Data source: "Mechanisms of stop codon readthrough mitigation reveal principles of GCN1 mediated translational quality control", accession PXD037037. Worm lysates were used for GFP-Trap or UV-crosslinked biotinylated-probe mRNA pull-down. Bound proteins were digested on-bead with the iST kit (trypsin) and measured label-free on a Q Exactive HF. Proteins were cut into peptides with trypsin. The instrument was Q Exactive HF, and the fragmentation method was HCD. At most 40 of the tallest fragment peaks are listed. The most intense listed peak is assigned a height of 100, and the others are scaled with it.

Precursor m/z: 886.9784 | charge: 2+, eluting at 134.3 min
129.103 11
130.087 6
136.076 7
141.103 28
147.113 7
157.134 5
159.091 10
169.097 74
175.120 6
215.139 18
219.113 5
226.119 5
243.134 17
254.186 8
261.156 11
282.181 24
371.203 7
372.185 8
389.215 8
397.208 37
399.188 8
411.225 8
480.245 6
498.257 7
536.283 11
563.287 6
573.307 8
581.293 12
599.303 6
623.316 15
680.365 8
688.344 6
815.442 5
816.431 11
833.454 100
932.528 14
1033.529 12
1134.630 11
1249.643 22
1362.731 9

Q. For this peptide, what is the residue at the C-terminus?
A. Residue: lysine (K).

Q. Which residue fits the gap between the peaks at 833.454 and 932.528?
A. Delta = 99.074; match: valine (V) (residue mass 99.068).

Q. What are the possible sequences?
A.
  LEPAIDTTVPLSFQNK | 99%

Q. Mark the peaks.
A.
mz,ion
147.113,y1
261.156,y2
389.215,y3
536.283,y4
623.316,y5
833.454,y7
932.528,y8
1249.643,y11
1362.731,y12
243.134,b2
411.225,b4
129.103,y1-H2O
130.087,y1-NH3
371.203,y3-H2O
372.185,y3-NH3
815.442,y7-H2O
816.431,y7-NH3
215.139,a2
141.103,PA-CO internal
169.097,PA internal
282.181,PAI internal
397.208,PAID internal
498.257,PAIDT internal
573.307,PLSFQ internal
599.303,PAIDTT internal

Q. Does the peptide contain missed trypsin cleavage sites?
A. It has none.

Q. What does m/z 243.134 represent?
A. For m/z 243.134, the assignment is b2: the first 2 residues (LE), charge 1+.

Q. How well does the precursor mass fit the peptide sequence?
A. The calculated value is m/z 886.9751, and the resulting error is +3.7 ppm.

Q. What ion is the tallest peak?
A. Ion y7 is the peak at m/z 833.454: the last 7 residues (PLSFQNK), charge 1+.